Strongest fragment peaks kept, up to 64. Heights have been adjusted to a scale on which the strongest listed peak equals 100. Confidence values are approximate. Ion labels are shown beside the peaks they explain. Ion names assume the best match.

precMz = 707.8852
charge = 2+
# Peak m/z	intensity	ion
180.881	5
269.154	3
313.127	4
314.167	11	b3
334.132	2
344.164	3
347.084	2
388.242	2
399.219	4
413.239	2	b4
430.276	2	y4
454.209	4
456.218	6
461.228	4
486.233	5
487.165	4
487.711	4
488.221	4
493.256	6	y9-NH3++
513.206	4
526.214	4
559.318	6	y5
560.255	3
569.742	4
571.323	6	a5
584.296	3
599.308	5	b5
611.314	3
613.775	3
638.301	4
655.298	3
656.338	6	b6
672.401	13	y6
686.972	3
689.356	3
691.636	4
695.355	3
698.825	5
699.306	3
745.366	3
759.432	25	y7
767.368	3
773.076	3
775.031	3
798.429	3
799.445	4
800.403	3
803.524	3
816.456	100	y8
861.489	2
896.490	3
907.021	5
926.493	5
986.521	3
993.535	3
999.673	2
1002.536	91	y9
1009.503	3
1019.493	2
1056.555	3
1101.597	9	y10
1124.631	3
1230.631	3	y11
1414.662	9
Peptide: ALEVWGSLEALAR 99%
PTMs: none
Monoisotopic mass: 1413.7616 Da
Matched intensity: 62%
Organism: Mus musculus
Measured neutral mass: 1413.756 Da

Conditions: The sample is from Mus musculus. Sample conditions: material: sperm from caudal epididymis; time: 8 weeks old; multiplexed genotypes: Tmem232 knockout and wild type. The peptides result from digestion with trypsin. Acquired on timsTOF Pro. Note that fragments of known charge are reported as if singly charged.